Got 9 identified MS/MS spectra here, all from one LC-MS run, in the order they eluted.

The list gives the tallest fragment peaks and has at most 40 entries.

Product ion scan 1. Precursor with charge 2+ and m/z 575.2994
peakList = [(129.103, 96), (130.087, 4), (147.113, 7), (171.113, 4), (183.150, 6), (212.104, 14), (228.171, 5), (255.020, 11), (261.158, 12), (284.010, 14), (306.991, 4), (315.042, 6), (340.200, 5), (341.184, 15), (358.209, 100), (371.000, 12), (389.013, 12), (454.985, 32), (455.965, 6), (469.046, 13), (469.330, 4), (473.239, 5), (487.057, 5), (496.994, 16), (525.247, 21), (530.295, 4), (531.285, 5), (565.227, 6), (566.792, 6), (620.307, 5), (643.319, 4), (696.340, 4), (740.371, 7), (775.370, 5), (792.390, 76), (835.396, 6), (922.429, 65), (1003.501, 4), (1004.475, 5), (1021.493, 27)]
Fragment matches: 147.113: y1 +K, 261.158: y2 +N, 358.209: y3 +P, 473.239: y4 +D, 620.307: y5 +F, 835.396: y7 +SQ, 922.429: y8 +S, 1021.493: y9 +V, 228.171: b2 +KV, 530.295: b5 +SSQ, 792.390: b7 +FD, 129.103: y1-H2O, 130.087: y1-NH3, 340.200: y3-H2O, 341.184: y3-NH3, 1004.475: y9-NH3, 775.370: b7-NH3, 566.792: precursor-NH3++, 212.104: int. PN
Proposed peptide: KVSSQFDPNK (confidence 99%)
Mods: none
Chemical formula: C50H80N14O17
Monoisotopic mass: 1148.5826 Da

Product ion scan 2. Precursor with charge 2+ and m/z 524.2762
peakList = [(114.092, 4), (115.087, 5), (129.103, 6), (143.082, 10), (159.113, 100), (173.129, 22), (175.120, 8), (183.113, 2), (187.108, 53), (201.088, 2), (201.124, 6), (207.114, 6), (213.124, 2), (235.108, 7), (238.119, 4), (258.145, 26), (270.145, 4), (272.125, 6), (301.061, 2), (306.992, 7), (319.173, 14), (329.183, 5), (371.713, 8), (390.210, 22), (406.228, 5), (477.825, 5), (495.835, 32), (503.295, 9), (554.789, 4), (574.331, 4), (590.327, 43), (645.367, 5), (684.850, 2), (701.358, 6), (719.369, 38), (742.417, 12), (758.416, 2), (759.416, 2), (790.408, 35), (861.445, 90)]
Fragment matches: 175.120: y1 +R, 319.173: y3 +GS, 390.210: y4 +A, 503.295: y5 +L, 590.327: y6 +S, 719.369: y7 +E, 790.408: y8 +A, 861.445: y9 +A, 187.108: b2 +SV, 258.145: b3 +A, 329.183: b4 +A, 701.358: y7-H2O, 159.113: a2, 115.087: int. AA-CO, 143.082: int. AA, 173.129: int. SL-CO, 183.113: int. SL-H2O, 201.088: int. AE, 201.124: int. SL, 272.125: int. AAE
Proposed peptide: SVAAESLAGSR (confidence 99%)
Mods: none
Chemical formula: C42H74N14O17
Monoisotopic mass: 1046.5356 Da

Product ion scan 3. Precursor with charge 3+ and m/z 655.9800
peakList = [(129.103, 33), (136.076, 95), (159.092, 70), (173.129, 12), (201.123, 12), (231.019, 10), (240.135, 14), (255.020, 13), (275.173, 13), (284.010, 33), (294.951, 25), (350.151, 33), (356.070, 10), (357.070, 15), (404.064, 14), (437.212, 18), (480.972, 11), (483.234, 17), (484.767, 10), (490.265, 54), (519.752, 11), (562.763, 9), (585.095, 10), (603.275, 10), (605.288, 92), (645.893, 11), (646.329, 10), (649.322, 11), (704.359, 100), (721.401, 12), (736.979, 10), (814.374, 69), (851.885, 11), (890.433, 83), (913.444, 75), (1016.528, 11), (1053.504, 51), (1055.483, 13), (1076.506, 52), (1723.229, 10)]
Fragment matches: 275.173: y2 +QK, 490.265: y4 +SQ, 605.288: y5 +D, 704.359: y6 +V, 890.433: y7 +W, 1053.504: y8 +Y, 814.374: b10, 913.444: b11 +V, 1076.506: b12 +Y, 129.103: y1-H2O, 437.212: y7-NH3++, 240.135: b2-H2O, 350.151: int. YW, 136.076: imm(Y), 159.092: imm(W)
Proposed peptide: KEPGSGSGGGVYWVDSQQK (confidence 90%)
Mods: none
Chemical formula: C85H128N24O30
Monoisotopic mass: 1964.9228 Da

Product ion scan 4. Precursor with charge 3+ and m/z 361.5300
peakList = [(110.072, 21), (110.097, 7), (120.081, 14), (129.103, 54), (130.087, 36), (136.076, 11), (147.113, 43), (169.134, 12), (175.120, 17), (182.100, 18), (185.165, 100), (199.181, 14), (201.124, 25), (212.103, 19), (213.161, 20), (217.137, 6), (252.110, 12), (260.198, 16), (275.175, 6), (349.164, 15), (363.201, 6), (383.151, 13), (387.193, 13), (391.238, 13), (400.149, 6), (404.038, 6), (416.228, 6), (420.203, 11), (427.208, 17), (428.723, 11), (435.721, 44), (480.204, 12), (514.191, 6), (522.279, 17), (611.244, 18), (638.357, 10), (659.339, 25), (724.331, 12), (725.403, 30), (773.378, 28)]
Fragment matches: 147.113: y1 +K, 260.198: y2 +L, 391.238: y3 +M, 522.279: y4 +M, 659.339: y5 +H, 773.378: y6 +N, 387.193: y6++, 435.721: y7++ +P, 213.161: b2 +VL, 129.103: y1-H2O, 130.087: y1-NH3, 427.208: y7-NH3++, 185.165: a2, 212.103: int. PN, 252.110: int. NH, 349.164: int. PNH, 383.151: int. NHM, 400.149: int. HMM, 480.204: int. PNHM, 514.191: int. NHMM, 611.244: int. PNHMM, 724.331: int. PNHMML, 110.072: imm(H)
Proposed peptide: VLPNHMMLK (confidence 90%)
Mods: none
Chemical formula: C48H83N13O11S2
Monoisotopic mass: 1081.5776 Da

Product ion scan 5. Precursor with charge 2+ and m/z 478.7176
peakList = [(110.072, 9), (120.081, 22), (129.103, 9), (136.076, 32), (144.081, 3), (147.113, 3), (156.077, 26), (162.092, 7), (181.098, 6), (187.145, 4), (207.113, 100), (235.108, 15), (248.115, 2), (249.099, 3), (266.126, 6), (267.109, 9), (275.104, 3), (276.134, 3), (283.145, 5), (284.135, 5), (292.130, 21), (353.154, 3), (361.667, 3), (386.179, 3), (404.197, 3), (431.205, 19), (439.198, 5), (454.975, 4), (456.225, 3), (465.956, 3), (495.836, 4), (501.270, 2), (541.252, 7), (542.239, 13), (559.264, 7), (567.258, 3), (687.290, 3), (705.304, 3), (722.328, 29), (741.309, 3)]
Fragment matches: 156.077: y1 +H, 284.135: y2 +Q, 431.205: y3 +F, 559.264: y4 +Q, 722.328: y5 +Y, 361.667: y5++, 235.108: b2 +SF, 266.126: y2-H2O, 267.109: y2-NH3, 541.252: y4-H2O, 542.239: y4-NH3, 705.304: y5-NH3, 353.154: y5-NH3++, 207.113: a2, 276.134: int. QF, 292.130: int. YQ, 439.198: int. FYQ, 567.258: int. YQFQ, 110.072: imm(H), 120.081: imm(F), 136.076: imm(Y)
Proposed peptide: SFYQFQH (confidence 99%)
Mods: none
Chemical formula: C46H57N11O12
Monoisotopic mass: 955.4188 Da

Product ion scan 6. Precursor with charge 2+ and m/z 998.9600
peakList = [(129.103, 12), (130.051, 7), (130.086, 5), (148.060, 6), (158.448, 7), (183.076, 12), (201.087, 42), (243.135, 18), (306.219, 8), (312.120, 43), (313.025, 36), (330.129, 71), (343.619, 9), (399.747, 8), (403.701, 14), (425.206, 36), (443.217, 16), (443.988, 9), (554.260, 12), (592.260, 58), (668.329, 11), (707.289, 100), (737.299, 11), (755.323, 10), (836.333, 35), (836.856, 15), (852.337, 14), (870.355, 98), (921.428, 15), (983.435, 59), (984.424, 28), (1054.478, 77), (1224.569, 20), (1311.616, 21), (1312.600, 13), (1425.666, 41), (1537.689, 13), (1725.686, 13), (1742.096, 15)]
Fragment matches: 592.260: y6, 707.289: y7 +D, 870.355: y8 +Y, 983.435: y9 +L, 1054.478: y10 +A, 1224.569: y12 +GL, 1311.616: y13 +S, 1425.666: y14 +N, 201.087: b2 +EA, 330.129: b3 +E, 443.217: b4 +L, 852.337: y8-H2O, 1537.689: y15-NH3, 183.076: b2-H2O, 312.120: b3-H2O, 425.206: b4-H2O, 755.323: b7-H2O, 243.135: int. EL
Proposed peptide: EAELENSGLALYDGKDGTD (confidence 99%)
Mods: none
Chemical formula: C83H129N21O36
Monoisotopic mass: 1995.8909 Da

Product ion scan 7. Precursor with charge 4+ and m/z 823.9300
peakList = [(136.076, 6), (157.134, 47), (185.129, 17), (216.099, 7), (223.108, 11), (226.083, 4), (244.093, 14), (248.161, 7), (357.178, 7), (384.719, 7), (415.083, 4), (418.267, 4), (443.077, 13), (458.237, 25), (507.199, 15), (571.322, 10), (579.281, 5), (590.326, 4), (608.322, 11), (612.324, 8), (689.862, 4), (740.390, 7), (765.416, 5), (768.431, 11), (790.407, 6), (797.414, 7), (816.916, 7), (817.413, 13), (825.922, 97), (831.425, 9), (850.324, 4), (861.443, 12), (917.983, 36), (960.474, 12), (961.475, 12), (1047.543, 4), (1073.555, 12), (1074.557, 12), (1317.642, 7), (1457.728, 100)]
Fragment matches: 248.161: y2 +TK, 418.267: y4 +GI, 765.416: y7 +FAE, 689.862: y12++, 740.390: y13++ +T, 797.414: y14++ +N, 825.922: y15++ +G, 917.983: y17++ +AI, 612.324: y17+++, 816.916: y15-H2O++, 817.413: y15-NH3++, 1457.728: b26-H2O++, 157.134: int. AI-CO, 185.129: int. AI, 216.099: int. NT, 226.083: int. EN-H2O, 244.093: int. EN, 357.178: int. LEN
Proposed peptide: EELLRQMC(cam)QAAKAIGNTELENKFAEGITK (confidence 90%)
Mods: carbamidomethylation on C8
Chemical formula: C140H234N40O47S2
Monoisotopic mass: 3291.6591 Da

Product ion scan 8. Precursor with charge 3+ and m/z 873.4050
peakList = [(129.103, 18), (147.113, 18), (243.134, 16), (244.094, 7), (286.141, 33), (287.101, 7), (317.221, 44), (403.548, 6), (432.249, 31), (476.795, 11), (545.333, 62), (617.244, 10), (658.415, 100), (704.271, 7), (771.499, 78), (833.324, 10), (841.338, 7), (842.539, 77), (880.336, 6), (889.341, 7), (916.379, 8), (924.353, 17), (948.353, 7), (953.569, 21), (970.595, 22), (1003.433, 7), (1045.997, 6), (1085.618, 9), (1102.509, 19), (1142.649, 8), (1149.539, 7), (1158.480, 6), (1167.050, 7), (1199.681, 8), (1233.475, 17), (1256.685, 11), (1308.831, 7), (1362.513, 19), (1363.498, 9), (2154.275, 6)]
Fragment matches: 147.113: y1 +K, 317.221: y3 +GI, 432.249: y4 +D, 545.333: y5 +L, 658.415: y6 +I, 771.499: y7 +I, 842.539: y8 +A, 970.595: y9 +Q, 1085.618: y10 +D, 1142.649: y11 +G, 1199.681: y12 +G, 1256.685: y13 +G, 1102.509: y21++, 1167.050: y22++ +E, 286.141: b3 +GDL, 617.244: b6 +EDS, 1003.433: b9 +EKE, 1233.475: b11 +DD, 1362.513: b12 +E, 924.353: b18++, 129.103: y1-H2O, 953.569: y9-NH3, 476.795: y9-H2O++, 880.336: b17-NH3++, 243.134: int. LE, 244.094: int. DQ, 287.101: int. GGGD
Proposed peptide: GDLEDSEKEDDEGGGDQAIILDGIK (confidence 99%)
Mods: none
Chemical formula: C107H172N28O48
Monoisotopic mass: 2617.1879 Da

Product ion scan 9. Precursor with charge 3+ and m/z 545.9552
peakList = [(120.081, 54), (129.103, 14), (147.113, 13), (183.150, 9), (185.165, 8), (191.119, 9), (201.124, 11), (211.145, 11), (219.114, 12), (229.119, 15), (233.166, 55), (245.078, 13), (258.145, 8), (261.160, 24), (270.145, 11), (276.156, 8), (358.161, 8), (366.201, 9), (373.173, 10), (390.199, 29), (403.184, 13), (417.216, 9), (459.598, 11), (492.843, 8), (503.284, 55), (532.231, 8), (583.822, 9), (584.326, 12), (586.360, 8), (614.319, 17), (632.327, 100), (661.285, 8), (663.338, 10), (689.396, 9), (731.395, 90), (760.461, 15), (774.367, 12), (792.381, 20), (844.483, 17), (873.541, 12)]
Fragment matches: 147.113: y1 +K, 276.156: y2 +E, 390.199: y3 +N, 503.284: y4 +L, 632.327: y5 +E, 731.395: y6 +V, 366.201: y6++, 844.483: y7 +L, 261.160: b2 +FI, 663.338: b6, 792.381: b7 +E, 129.103: y1-H2O, 258.145: y2-H2O, 373.173: y3-NH3, 614.319: y5-H2O, 417.216: b4-H2O, 774.367: b7-H2O, 233.166: a2, 201.124: int. IS, 229.119: int. LD, 245.078: int. DE, 358.161: int. LDE, 403.184: int. SSLD, 120.081: imm(F)
Proposed peptide: FISSLDELVELNEK (confidence 99%)
Mods: none
Chemical formula: C73H118N16O26
Monoisotopic mass: 1634.8403 Da

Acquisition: The analysed material came from Homo sapiens. Fragmentation was done with HCD.